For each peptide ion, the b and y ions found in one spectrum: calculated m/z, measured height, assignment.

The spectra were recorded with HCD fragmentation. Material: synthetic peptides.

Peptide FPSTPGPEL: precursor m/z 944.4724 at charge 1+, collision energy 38
245.128 22 b2
261.145 9 y2
332.160 9 b3
358.197 100 y3
415.219 45 y4
433.208 6 b4
512.271 97 y5
613.319 8 y6

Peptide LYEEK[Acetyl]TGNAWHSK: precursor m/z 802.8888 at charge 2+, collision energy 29
147.113 5 y1
234.145 28 y2
277.155 51 b2
371.204 44 y3
406.197 20 b3
535.240 10 b4
535.773 10 y9^2
557.283 25 y4
600.294 13 y10^2
628.320 16 y5
664.815 34 y11^2
705.345 9 b5
742.363 10 y6
746.347 33 y12^2
799.385 68 y7
806.393 5 b6
863.415 1 b7
900.432 100 y8
977.457 1 b8
1048.495 9 b9
1070.538 50 y9
1199.580 41 y10
1234.574 1 b10
1328.623 42 y11
1371.633 8 b11
1491.686 2 y12

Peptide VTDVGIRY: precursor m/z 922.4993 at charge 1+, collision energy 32
201.123 2 b2
316.150 12 b3
338.182 4 y2
415.219 2 b4
472.240 9 b5
508.288 6 y4
585.324 3 b6
607.356 100 y5
722.383 5 y6
741.425 12 b7